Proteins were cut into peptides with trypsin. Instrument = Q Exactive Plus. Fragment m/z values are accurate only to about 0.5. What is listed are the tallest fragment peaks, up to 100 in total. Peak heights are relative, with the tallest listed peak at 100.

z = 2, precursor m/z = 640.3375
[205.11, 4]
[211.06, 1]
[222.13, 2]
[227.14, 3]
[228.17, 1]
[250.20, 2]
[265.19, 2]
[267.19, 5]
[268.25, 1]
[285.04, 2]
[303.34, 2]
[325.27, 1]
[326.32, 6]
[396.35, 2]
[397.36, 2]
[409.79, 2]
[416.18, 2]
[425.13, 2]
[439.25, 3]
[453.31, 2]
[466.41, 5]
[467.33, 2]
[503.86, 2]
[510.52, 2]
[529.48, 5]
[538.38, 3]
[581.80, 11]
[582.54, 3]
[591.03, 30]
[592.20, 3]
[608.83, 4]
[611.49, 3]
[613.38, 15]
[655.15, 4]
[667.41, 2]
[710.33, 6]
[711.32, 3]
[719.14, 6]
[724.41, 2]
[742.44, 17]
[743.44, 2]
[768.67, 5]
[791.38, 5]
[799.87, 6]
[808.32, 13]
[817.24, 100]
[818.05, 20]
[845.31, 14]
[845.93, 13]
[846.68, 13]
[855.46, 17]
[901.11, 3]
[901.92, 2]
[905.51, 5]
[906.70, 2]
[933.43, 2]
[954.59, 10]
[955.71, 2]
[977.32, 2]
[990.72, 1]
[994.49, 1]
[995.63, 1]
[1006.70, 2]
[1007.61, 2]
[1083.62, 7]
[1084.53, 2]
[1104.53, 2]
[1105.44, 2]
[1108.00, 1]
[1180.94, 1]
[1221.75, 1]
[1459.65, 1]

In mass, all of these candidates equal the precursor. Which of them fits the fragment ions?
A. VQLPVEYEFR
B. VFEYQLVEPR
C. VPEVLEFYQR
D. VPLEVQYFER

C, that is, VPEVLEFYQR.

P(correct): 99%
Explained peaks: y2 (303.34), b3 (326.32), a4 (397.36), y3 (466.41), y3 iso1 (467.33), b5 (538.38), y9-H2O 2+ (581.80), y9 2+ (591.03), y4 (613.38), b6 (667.41), y5-H2O (724.41), y5 (742.44), y5 iso1 (743.44), y6 (855.46), y7 (954.59), y7 iso1 (955.71), y8 (1083.62), y8 iso1 (1084.53)